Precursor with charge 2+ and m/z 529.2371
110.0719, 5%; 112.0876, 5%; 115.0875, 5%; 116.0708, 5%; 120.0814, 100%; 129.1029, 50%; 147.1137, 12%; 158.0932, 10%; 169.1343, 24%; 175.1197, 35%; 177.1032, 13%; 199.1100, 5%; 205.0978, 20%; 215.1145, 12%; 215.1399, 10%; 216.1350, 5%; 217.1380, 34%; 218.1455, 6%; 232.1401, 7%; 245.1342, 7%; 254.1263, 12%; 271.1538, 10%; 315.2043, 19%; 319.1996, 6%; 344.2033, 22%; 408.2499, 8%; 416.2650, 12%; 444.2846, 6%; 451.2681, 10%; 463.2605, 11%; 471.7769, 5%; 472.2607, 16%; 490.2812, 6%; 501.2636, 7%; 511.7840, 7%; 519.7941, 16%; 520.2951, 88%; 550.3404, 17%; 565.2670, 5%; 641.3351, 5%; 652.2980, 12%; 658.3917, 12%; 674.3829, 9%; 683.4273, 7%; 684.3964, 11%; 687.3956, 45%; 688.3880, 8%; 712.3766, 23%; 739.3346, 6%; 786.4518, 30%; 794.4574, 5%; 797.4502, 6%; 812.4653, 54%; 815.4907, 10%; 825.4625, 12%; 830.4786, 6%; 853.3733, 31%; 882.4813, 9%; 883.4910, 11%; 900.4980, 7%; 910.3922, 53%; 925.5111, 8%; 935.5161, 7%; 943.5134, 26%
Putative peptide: FGGGSSMDTAK (prob. 99%)
PTMs: none
Chemical formula: C43H68N12O17S
Calculated mass: 1056.4546 Da
Backbone bonds with an ion: 7 of 10
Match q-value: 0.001
Protein match: Iron-containing alcohol dehydrogenase (GFC01_00340, A0A6N7IL94)
Neutral mass: 1056.460 Da
Specificity: one end was not made by the enzyme
Explained peaks: 120.0814 immonium F | 129.1029 y1-H2O | 147.1137 y1 | 177.1032 a2 | 205.0978 b2 | 319.1996 y3 | 565.2670 y5 | 652.2980 y6 | 739.3346 y7 | 853.3733 y9 | 910.3922 y10

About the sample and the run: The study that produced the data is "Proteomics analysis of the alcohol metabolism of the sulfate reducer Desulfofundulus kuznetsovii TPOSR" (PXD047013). Organism(s): Desulfofundulus sp. TPOSR. Sample conditions: strain: TPOSR (DSM 110707); genome: GCF_011393055.1; material: cells; treatment: lactate (20 mM) as electron donor; time: mid-exponential phase. enzyme=trypsin. Acquisition: HCD on Orbitrap Exploris 480.